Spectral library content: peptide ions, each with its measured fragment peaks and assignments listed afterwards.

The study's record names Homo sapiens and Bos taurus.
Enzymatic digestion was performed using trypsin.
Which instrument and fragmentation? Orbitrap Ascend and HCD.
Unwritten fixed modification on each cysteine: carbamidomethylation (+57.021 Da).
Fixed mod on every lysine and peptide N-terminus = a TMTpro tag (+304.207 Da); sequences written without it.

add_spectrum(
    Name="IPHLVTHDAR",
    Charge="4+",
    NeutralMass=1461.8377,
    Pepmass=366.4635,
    mz=[812.427, 811.442, 699.378, 698.357, 618.360, 600.304, 599.290, 576.385, 515.354, 498.241, 474.770, 442.273, 418.292, 406.215, 390.301, 383.756, 383.243, 361.183, 349.186, 326.708, 323.226, 322.239, 317.188, 316.168, 305.212, 300.152, 251.150, 249.626, 248.195, 246.153, 235.180, 235.121, 223.154, 207.639, 207.125, 204.088, 195.655, 185.165, 175.116, 173.148, 170.173, 166.061, 158.091, 150.099],
    rel_int=[115, 157, 119, 233, 116, 83, 344, 182, 93, 130, 124, 198, 999, 125, 291, 82, 119, 264, 79, 235, 123, 184, 148, 95, 500, 147, 110, 149, 118, 851, 107, 378, 205, 354, 65, 67, 135, 143, 402, 88, 974, 121, 138, 95],
    ann=["", "y7", "", "y6", "", "", "y5", "", "b2", "y4", "", "", "b1", "", "a1", "", "", "y3", "y9^3", "b3^2", "", "", "", "", "whole tag", "y5^2", "internal-HL", "y4^2", "", "y2", "", "", "internal-HL-CO", "", "", "", "", "", "y1", "", "", "", "y1-NH3", ""]
)
Probability: 0.99

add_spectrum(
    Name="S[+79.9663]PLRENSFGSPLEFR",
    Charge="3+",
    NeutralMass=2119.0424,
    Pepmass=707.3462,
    mz=[1496.059, 1282.592, 1153.552, 1039.513, 988.237, 982.954, 952.476, 948.475, 942.980, 933.973, 933.474, 925.457, 924.475, 899.432, 887.943, 860.453, 851.445, 850.943, 849.525, 824.918, 820.697, 820.447, 805.417, 802.685, 796.206, 795.953, 786.917, 785.442, 719.855, 714.408, 702.001, 701.681, 688.183, 687.984, 687.786, 683.133, 680.694, 680.374, 674.689, 674.351, 668.685, 668.189, 661.363, 658.385, 644.335, 621.395, 609.329, 602.091, 546.962, 534.314, 513.051, 451.315, 392.244, 374.232, 322.184, 305.212, 230.168, 211.142, 196.106, 183.147, 175.117, 159.090, 158.091, 120.080],
    rel_int=[31, 68, 42, 33, 36, 42, 46, 45, 109, 505, 157, 48, 81, 35, 49, 31, 99, 85, 79, 340, 56, 49, 70, 35, 35, 54, 38, 39, 65, 41, 58, 49, 52, 79, 75, 36, 310, 40, 999, 39, 96, 68, 79, 50, 35, 70, 39, 32, 115, 31, 34, 61, 38, 237, 250, 38, 77, 41, 46, 44, 202, 32, 49, 131],
    ann=["", "y11", "y10", "y9", "", "", "y8", "", "", "", "", "", "b14-H3PO4^2", "", "", "", "b13-H3PO4^2 iso1", "b13-H3PO4^2", "", "y14^2", "", "", "y7", "", "", "", "", "", "y12^2", "", "", "precursor-NH3^3", "", "", "", "", "", "", "precursor-H3PO4^3", "", "", "", "y5", "", "y5-NH3", "", "b8-H3PO4^2", "", "", "", "", "", "", "", "y2", "whole tag", "", "internal-PL", "", "internal-PL-CO", "y1", "", "y1-NH3", "imm F"]
)
Probability: 0.99